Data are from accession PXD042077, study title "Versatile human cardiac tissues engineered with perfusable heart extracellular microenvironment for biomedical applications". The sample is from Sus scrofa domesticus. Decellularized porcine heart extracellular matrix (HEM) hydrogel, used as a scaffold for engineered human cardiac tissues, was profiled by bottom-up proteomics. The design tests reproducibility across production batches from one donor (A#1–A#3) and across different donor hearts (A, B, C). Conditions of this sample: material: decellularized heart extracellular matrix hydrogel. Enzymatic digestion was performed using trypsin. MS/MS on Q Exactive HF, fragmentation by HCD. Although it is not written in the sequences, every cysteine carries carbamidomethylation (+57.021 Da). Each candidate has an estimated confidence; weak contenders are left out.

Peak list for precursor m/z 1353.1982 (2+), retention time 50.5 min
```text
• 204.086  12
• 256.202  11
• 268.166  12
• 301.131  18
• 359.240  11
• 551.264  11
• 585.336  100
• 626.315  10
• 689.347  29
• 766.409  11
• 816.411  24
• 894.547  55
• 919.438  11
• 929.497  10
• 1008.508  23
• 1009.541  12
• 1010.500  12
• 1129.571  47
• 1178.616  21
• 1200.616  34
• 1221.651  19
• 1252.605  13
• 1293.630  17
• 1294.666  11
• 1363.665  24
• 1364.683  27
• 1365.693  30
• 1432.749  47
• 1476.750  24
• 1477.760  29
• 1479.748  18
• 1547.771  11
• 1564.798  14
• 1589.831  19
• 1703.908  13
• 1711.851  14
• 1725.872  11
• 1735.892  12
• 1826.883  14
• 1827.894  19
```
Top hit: WNPVAGASGYLILYAPLTEGLAGDEK
How sure: 0.90
Mods: none
Formula: C125H189N29O38
Calculated monoisotopic mass: 2704.3748 Da
Error: +2.6 ppm
Explained intensity: 30%
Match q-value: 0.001
Measured neutral mass: 2704.382 Da
Order taken from the database: W1-N2, P3-L11, P16-L17, T18-E19, G20-K26
Peak identities:
mz,ion
689.35,y7
919.44,y9
1129.57,y11
1200.62,y12
1363.67,y13
1476.75,y14
1589.83,y15
301.13,b2
551.26,b5-NH3
268.17,internal PVA
1477.76,y14 M+1